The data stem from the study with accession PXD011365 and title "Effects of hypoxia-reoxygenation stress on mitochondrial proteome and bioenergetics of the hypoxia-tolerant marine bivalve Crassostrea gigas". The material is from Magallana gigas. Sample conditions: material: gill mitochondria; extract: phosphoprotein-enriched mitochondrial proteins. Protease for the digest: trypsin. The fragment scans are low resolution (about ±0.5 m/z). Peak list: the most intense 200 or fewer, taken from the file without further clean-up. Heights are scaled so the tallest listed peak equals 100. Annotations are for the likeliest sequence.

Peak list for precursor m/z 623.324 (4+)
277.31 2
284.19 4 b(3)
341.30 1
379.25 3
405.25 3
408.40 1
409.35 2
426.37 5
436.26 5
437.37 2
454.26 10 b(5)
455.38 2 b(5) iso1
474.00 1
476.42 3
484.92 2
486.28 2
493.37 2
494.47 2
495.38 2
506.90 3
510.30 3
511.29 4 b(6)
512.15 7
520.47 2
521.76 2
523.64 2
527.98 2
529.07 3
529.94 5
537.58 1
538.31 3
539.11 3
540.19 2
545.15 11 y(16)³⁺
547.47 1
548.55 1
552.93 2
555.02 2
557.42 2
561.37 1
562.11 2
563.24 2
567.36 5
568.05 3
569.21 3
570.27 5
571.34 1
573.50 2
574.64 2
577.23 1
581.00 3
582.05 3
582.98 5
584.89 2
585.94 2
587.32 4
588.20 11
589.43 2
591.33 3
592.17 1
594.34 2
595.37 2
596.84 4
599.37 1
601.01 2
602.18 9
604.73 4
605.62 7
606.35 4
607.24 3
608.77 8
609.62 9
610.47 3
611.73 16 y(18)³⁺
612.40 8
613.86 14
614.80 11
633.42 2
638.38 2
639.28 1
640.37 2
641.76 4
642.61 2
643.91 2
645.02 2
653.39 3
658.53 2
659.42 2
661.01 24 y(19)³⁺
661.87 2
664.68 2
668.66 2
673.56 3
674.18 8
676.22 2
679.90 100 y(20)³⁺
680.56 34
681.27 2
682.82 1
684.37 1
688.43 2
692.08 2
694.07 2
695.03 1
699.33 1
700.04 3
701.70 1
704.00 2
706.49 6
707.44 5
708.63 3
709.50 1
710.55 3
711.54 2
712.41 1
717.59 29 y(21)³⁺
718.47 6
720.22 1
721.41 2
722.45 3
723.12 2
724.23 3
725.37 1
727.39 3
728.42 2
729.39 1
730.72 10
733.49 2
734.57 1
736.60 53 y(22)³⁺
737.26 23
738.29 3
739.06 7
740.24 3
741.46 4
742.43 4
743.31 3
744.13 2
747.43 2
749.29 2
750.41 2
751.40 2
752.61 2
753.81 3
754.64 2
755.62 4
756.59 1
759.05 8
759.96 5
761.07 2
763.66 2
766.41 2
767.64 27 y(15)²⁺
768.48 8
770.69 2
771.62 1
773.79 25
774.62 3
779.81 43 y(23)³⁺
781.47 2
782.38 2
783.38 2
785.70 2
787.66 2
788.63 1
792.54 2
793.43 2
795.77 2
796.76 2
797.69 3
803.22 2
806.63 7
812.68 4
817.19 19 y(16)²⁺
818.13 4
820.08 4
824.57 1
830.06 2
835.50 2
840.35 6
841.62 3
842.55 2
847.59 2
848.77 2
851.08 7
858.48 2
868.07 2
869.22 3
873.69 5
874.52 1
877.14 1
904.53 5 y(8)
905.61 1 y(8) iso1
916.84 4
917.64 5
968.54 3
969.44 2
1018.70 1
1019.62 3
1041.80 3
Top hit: GPEGLGFSIVGGHGSPHGDLPIYVK
Probability correct: 0.99
PTMs: none
Formula: C114H172N30O33
Calculated monoisotopic mass: 2489.2703 Da
Share of listed intensity explained: 36%
Backbone bonds with an ion: 9 of 24
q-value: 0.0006
Precursor neutral mass: 2489.267 Da